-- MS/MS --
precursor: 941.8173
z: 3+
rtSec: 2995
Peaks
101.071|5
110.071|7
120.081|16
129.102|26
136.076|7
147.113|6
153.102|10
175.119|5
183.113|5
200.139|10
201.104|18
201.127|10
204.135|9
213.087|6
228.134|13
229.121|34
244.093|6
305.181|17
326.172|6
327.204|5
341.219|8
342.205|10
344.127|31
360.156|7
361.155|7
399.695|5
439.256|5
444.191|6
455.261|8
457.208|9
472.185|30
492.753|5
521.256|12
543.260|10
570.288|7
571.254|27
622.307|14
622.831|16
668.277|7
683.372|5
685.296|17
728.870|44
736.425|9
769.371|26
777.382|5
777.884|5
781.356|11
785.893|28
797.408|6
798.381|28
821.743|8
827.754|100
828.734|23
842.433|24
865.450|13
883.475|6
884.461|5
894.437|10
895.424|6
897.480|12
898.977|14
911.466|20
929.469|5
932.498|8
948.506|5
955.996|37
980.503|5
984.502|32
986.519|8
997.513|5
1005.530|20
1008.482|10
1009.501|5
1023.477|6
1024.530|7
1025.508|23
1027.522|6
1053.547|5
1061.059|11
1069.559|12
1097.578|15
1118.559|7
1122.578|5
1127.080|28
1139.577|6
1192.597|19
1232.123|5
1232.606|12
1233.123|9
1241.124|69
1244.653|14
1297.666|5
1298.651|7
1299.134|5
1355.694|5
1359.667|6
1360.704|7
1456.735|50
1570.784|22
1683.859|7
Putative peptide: LDIPMDQVNLLNPDFLSKFTSETGK via the M+1 peak (very likely)
Mods: none
Monoisotopic mass: 2821.4208 Da
Intensity explained: 76%
Precursor neutral mass: 2822.430 Da (M+1 peak)
Residues whose order the peaks leave open: L1-D2, S21-E22
Fragment annotation: y1 at 147.11 | y2 at 204.14 | y3 at 305.18 | y5 at 521.26 | y6 at 622.31 | y7 at 769.37 | y8 at 897.48 | y9 at 984.50 | y9++ at 492.75 | y10 at 1097.58 | y11 at 1244.65 | y11++ at 622.83 | y12 at 1359.67 | y13 at 1456.74 | y13++ at 728.87 | y14 at 1570.78 | y14++ at 785.89 | y15 at 1683.86 | y15++ at 842.43 | y16++ at 898.98 | y17++ at 956.00 | y18++ at 1005.53 | y19++ at 1069.56 | y20++ at 1127.08 | y21++ at 1192.60 | y22++ at 1241.12 | y22+++ at 827.75 | y23++ at 1297.67 | y23+++ at 865.45 | b2 at 229.12 | b3 at 342.21 | b4 at 439.26 | b5 at 570.29 | b10 at 1139.58 | b18++ at 1027.52 | y1-H2O at 129.10 | y14-NH3++ at 777.38 | y19-NH3++ at 1061.06 | y20-NH3++ at 1118.56 | y22-H2O++ at 1232.12 | y22-NH3++ at 1232.61 | b8-H2O at 894.44 | b8-NH3 at 895.42 | b9-H2O at 1008.48 | a2 at 201.13 | int(QV-CO) at 200.14 | int(PD) at 213.09 | int(QV) at 228.13 | int(DQ) at 244.09 | int(DIP) at 326.17 | int(VNL) at 327.20 | int(NLL) at 341.22 | int(PMD) at 344.13 | int(PDF) at 360.16 | int(QVNL) at 455.26 | int(DQVN) at 457.21 | int(PMDQ) at 472.19 | int(PMDQV) at 571.25 | int(PMDQVN) at 685.30 | imm Q at 101.07 | imm F at 120.08 | y14-NH3++ isotope at 777.88

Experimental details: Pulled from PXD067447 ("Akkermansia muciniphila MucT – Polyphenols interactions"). Taxon: Akkermansia muciniphila ATCC BAA-835. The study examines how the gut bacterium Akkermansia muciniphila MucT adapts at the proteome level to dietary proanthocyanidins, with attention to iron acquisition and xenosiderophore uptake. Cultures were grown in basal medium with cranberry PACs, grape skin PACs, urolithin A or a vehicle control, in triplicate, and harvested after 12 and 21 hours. The sample: strain: MucT (ATCC BAA-835); material: cells; medium: basal medium; treatment: vehicle control; time: 21 h. The digesting enzyme was trypsin. Data were collected with HCD fragmentation on Orbitrap Exploris 480.